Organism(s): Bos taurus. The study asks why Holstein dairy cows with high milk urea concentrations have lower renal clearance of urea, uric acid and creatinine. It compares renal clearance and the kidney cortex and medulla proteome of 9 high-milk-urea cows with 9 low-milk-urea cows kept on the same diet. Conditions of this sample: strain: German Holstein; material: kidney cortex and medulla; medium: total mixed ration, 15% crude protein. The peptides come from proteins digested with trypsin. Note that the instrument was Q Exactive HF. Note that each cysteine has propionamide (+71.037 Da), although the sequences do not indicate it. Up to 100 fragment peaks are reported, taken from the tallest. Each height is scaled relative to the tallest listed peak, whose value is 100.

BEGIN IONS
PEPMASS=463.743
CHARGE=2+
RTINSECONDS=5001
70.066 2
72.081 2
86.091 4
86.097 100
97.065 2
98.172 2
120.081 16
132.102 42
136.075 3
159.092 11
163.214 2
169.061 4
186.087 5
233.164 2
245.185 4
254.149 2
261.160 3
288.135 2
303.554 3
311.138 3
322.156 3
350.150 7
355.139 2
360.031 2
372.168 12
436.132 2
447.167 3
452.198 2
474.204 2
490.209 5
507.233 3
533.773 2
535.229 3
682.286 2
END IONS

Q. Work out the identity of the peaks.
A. 132.10 = y1; 245.19 = y2; 186.09 = b2; 372.17 = b3; 535.23 = b4; 169.06 = b2-NH3; 355.14 = b3-NH3; 507.23 = a4; 233.16 = internal FL-CO; 261.16 = internal FL; 311.14 = internal YF; 322.16 = internal WY-CO; 350.15 = internal WY; 86.10 = imm. L/I; 120.08 = imm. F; 136.08 = imm. Y; 159.09 = imm. W

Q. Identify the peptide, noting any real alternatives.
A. ANWYFLL [high, 95%]

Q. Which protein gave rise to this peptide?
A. Medium-chain specific acyl-CoA dehydrogenase, mitochondrial (ACADM, Q3SZB4), residues 198 to 204.

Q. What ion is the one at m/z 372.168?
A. m/z 372.168 is assigned as b3, that is, the first 3 residues (ANW), charge 1+.

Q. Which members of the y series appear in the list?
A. y1 and y2.

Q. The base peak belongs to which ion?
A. At m/z 86.097 the ion is imm. L/I, which denotes the immonium ion of leucine or isoleucine.